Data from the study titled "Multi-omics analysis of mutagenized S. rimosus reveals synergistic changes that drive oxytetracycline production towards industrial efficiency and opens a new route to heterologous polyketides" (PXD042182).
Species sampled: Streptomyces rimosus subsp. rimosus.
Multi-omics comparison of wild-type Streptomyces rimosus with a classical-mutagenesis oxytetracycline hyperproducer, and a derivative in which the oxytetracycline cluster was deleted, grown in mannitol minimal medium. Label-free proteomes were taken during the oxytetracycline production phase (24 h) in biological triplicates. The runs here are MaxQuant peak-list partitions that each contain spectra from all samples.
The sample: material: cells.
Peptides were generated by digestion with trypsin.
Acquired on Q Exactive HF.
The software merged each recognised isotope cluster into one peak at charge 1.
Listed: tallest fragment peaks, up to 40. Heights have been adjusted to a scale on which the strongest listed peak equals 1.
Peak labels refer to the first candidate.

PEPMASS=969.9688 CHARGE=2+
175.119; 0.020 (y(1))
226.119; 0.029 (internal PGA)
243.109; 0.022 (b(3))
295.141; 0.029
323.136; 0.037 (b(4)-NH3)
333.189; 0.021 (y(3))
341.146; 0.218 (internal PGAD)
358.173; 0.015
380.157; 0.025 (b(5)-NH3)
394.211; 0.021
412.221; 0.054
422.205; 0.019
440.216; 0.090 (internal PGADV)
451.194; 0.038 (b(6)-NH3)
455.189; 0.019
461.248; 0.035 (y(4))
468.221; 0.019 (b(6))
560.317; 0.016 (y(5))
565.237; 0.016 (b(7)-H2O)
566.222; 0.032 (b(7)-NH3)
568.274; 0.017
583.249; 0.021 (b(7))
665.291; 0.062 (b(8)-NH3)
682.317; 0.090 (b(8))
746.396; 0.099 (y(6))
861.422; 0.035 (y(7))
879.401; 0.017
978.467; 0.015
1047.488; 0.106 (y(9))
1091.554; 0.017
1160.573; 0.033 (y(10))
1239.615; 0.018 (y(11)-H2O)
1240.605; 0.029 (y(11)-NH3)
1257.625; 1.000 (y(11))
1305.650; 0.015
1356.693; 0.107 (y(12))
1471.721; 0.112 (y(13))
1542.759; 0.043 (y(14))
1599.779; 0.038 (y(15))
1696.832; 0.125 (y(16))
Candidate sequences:
1. GANPGADVPIGEDWVQASR - high, 99%
PTMs: none; Theoretical neutral mass: 1937.9232 Da; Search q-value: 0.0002; Residues whose order the peaks leave open: G1-N3, G11-E12, A17-S18